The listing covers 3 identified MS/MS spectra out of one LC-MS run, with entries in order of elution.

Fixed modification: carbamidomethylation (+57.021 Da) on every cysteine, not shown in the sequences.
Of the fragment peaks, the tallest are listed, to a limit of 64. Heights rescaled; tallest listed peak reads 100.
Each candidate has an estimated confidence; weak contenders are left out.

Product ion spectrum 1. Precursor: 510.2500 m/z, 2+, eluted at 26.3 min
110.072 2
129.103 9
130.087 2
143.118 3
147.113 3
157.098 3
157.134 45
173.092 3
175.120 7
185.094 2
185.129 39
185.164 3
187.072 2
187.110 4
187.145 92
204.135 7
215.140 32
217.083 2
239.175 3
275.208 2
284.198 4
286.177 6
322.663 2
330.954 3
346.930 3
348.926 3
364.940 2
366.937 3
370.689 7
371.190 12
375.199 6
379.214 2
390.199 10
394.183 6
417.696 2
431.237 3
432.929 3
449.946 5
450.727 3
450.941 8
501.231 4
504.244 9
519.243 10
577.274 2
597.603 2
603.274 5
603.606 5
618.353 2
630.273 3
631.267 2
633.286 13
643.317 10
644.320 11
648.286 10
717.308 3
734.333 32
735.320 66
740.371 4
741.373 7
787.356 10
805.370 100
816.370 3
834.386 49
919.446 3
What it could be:
* TLATEEAER - 90%
Mods: none; Chemical formula: C41H70N12O18; Explained intensity: 56%; Organism: Homo sapiens; Precursor neutral mass: 1018.485 Da
Labelled peaks: [(157.134, "internal LA-CO"), (173.092, "internal AT"), (175.120, "y1"), (185.129, "internal LA"), (187.145, "a2"), (215.140, "b2"), (286.177, "b3"), (375.199, "y3"), (394.183, "y7-H2O^2+"), (450.727, "y8-H2O^2+"), (504.244, "y4"), (633.286, "y5"), (717.308, "y6-NH3"), (734.333, "y6"), (787.356, "y7-H2O"), (805.370, "y7")]

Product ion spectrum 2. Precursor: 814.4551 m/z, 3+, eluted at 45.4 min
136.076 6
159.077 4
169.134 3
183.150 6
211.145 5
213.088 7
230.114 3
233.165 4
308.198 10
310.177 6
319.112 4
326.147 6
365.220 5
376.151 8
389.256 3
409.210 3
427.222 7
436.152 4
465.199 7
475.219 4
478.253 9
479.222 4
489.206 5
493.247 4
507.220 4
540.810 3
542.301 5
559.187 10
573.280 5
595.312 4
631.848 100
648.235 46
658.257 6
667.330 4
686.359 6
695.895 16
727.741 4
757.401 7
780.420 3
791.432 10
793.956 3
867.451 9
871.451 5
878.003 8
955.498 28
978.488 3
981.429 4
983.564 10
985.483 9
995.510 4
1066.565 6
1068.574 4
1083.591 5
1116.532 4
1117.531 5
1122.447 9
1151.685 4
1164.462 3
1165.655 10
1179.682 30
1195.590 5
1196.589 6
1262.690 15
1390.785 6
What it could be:
* KFIPLSEPAPVPPIPNEQQLAR - 90%
Mods: none; Chemical formula: C113H181N29O31; Explained intensity: 42%; Organism: Homo sapiens; Precursor neutral mass: 2440.343 Da
Labelled peaks: [(308.198, "internal PPI"), (365.220, "internal PAPV"), (389.256, "b3"), (427.222, "internal PLSE"), (478.253, "y8^2+"), (540.810, "b10^2+"), (595.312, "internal PLSEPA"), (631.848, "y11^2+"), (955.498, "y8"), (983.564, "b9"), (1068.574, "y9"), (1151.685, "a11"), (1179.682, "b11"), (1262.690, "y11")]

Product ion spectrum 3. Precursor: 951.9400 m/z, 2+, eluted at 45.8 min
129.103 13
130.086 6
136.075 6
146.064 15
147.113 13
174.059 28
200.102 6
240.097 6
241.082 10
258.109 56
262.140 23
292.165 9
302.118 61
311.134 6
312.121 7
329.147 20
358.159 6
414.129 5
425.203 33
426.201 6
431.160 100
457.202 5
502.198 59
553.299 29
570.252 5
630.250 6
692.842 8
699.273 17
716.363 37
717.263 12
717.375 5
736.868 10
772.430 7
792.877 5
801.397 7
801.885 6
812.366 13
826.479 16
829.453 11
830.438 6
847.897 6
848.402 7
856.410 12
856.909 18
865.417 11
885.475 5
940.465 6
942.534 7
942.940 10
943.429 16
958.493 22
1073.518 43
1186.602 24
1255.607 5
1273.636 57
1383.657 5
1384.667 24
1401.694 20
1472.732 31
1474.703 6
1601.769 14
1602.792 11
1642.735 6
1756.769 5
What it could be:
* [Acetyl]-MQEAQSIDEIYKYDK - 99%
Mods: acetylation on the N-terminus; Chemical formula: C83H127N19O30S; Explained intensity: 86%; Organism: Homo sapiens; Precursor neutral mass: 1901.865 Da
Labelled peaks: [(129.103, "y1-H2O"), (130.086, "y1-NH3"), (136.075, "imm. Y"), (146.064, "a1"), (147.113, "y1"), (174.059, "b1"), (200.102, "internal AQ"), (240.097, "internal QE-H2O"), (258.109, "internal QE"), (262.140, "y2"), (292.165, "internal YK"), (302.118, "b2"), (311.134, "internal QEA-H2O"), (329.147, "internal QEA"), (358.159, "internal IDE"), (414.129, "b3-NH3"), (425.203, "y3"), (431.160, "b3"), (457.202, "internal QEAQ"), (502.198, "b4"), (553.299, "y4"), (692.842, "y11-NH3^2+"), (699.273, "b6-H2O"), (716.363, "y5"), (736.868, "y12^2+"), (792.877, "y13-NH3^2+"), (801.397, "y13^2+"), (812.366, "b7-H2O"), (829.453, "y6"), (856.410, "y14-H2O^2+"), (856.909, "y14-NH3^2+"), (865.417, "y14^2+"), (942.940, "prec-H2O^2+"), (943.429, "prec-NH3^2+"), (958.493, "y7"), (1073.518, "y8"), (1186.602, "y9"), (1273.636, "y10"), (1384.667, "y11-NH3"), (1401.694, "y11"), (1472.732, "y12"), (1601.769, "y13"), (1756.769, "b14")]

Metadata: The sample is from Homo sapiens. Ion dissociation was performed by HCD.